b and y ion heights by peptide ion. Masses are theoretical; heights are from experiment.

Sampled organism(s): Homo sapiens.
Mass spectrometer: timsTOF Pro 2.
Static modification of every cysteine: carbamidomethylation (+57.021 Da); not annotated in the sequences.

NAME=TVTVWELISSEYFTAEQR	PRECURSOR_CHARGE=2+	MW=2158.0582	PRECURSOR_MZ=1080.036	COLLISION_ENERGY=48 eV
m/z	Relative [%]	ion
432.220	46	y3
587.319	100	b5
604.305	53	y5
716.361	50	b6
751.373	34	y6
829.445	45	b7
914.437	54	y7
942.529	54	b8
1029.562	55	b9
1043.479	49	y8
1130.511	65	y9
1217.543	68	y10
1330.627	33	y11
1443.711	23	y12
1555.768	13	b13
1572.754	34	y13

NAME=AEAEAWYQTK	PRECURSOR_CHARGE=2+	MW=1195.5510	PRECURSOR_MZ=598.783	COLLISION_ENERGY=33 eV
m/z	Relative [%]	ion
272.124	44	b3
376.219	62	y3
401.167	27	b4
472.204	49	b5
539.282	91	y4
658.283	25	b6
725.362	48	y5
796.399	68	y6
925.441	100	y7
996.479	64	y8
1125.521	20	y9

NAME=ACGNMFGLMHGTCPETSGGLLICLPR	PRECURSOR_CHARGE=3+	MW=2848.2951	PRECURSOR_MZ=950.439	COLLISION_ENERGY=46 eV
m/z	Relative [%]	ion
272.172	89	y2
385.256	84	y3
403.139	84	b4
534.180	49	b5
543.310	47	y10^2
545.286	60	y4
593.834	56	y11^2
658.356	15	y12^2
658.370	36	y5
681.248	49	b6
706.882	73	y13^2
719.280	53	b13^2
771.455	96	y6
786.897	34	y14^2
832.328	85	b15^2
837.421	56	y15^2
851.354	64	b8
882.852	70	b16^2
884.539	33	y7
934.461	46	y17^2
941.560	89	y8
954.878	55	b18^2
983.389	71	b19^2
998.582	62	y9
999.982	59	y18^2
1039.931	59	b20^2
1085.034	96	y20^2
1085.614	67	y10
1096.473	41	b21^2
1119.453	31	b10
1158.568	100	y21^2
1186.661	56	y11
1224.089	46	y22^2
1277.522	14	b12
1309.621	66	y24^2
1412.757	21	y13
1437.553	27	b13

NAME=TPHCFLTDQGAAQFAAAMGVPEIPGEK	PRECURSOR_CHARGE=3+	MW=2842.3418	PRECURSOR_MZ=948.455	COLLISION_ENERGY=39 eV
m/z	Relative [%]	ion
430.230	75	y4
543.314	76	y5
550.745	42	b9^2
643.266	32	b5
650.293	52	b12^2
672.356	54	y6
714.322	47	b13^2
769.409	68	y7
787.856	58	b14^2
808.411	56	y16^2
823.375	39	b15^2
857.397	47	b7
858.894	49	b16^2
868.477	52	y8
894.412	64	b17^2
925.499	100	y9
972.424	42	b8
988.443	41	b19^2
1037.977	68	b20^2
1056.539	52	y10
1100.483	14	b9
1127.577	57	y11
1157.504	49	b10
1198.614	28	y12
1207.567	37	b23^2
1269.651	32	y13
1349.125	32	b26^2

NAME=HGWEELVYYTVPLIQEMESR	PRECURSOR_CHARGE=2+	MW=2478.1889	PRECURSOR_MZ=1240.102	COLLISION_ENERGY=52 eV
m/z	Relative [%]	ion
381.167	73	b3
510.210	100	b4
522.234	29	y4
639.252	43	b5
752.336	76	b6
779.335	65	y6
851.405	48	b7
892.419	92	y7
1014.468	67	b8
1102.556	60	y9
1177.531	77	b9
1278.579	24	b10
1465.736	39	y12

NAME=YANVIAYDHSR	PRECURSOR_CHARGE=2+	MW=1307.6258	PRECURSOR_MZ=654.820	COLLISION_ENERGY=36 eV
m/z	Relative [%]	ion
349.151	100	b3
399.210	42	y3
448.219	38	b4
514.237	95	y4
677.300	66	y5
748.337	52	y6
861.421	64	y7
960.490	9	y8
1145.570	79	y10

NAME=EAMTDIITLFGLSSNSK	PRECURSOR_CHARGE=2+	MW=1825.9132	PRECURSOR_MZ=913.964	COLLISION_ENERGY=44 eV
m/z	Relative [%]	ion
332.127	100	b3
348.188	46	y3
433.175	38	b4
435.220	30	y4
522.252	54	y5
548.202	74	b5
635.336	24	y6
661.286	43	b6
692.357	66	y7
774.370	59	b7
839.426	74	y8
875.418	68	b8
952.510	49	y9
988.502	30	b9
1053.557	78	y10
1166.642	15	y11
1192.592	28	b11
1279.726	6	y12
1495.800	30	y14
1697.878	5	y16